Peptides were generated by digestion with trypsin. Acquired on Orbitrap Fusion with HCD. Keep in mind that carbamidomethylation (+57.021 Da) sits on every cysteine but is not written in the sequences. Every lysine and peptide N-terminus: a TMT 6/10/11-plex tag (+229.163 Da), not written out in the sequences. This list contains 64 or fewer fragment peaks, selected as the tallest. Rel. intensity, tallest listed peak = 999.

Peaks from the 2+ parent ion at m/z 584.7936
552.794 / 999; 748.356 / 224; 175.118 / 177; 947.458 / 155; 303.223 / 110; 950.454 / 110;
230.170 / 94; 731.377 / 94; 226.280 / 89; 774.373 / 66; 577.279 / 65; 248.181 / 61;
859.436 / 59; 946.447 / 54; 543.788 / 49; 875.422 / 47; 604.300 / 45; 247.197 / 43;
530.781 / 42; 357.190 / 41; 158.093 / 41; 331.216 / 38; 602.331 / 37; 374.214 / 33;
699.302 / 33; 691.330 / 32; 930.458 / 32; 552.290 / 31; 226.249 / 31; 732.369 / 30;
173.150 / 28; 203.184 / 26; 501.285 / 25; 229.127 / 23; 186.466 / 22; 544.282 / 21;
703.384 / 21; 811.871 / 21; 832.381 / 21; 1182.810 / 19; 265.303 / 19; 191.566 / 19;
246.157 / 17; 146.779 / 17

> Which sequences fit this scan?
TM(+15.99)STEQAR
Confidence: almost certain
Could also be: none

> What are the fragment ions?
552.794	precursor-CH4SO²⁺
175.118	y1
303.223	a1
230.170	tag ion
731.377	b5-CH4SO
774.373	y7-CH4SO
859.436	b6-CH4SO
604.300	y5
357.190	y3-NH3
158.093	y1-NH3
331.216	b1
602.331	b4-CH4SO
374.214	y3
691.330	y6
501.285	b3-CH4SO
229.127	y2-NH3
246.157	y2

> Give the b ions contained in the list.
b1.

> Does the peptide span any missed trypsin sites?
No site was missed.